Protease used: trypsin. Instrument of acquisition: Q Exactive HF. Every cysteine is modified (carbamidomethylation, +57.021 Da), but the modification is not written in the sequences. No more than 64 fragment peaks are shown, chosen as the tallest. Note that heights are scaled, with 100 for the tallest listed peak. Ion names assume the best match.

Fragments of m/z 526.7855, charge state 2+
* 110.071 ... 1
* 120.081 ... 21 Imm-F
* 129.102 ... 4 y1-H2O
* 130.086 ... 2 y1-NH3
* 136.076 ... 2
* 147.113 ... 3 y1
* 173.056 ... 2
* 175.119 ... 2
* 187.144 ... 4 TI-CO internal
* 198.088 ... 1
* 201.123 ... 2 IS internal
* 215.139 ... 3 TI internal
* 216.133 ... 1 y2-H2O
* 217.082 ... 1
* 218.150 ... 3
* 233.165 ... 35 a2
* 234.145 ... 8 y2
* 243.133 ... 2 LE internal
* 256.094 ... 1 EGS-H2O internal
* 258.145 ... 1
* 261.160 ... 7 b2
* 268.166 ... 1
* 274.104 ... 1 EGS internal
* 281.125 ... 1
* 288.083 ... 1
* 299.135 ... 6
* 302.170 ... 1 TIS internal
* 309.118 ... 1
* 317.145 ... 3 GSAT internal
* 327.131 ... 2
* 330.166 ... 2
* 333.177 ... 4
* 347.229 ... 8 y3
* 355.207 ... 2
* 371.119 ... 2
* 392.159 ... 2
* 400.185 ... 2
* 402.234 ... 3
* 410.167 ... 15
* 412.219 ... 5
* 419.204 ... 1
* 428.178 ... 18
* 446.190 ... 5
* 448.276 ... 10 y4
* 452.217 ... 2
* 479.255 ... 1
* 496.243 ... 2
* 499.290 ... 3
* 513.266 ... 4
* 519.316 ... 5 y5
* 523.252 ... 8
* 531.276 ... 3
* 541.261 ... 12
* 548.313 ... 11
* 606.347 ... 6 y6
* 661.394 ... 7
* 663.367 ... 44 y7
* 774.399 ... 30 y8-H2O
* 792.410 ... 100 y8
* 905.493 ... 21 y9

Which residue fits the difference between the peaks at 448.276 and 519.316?
gap=71.040; residue=alanine (A); residue mass=71.037

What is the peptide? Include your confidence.
FLEGSATISK
Posterior probability: 0.99

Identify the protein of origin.
Glucose-6-phosphate isomerase (PPAR00522_LOCUS15569, A0A7S0V6I9, Polytomella parva), residues 618 to 627.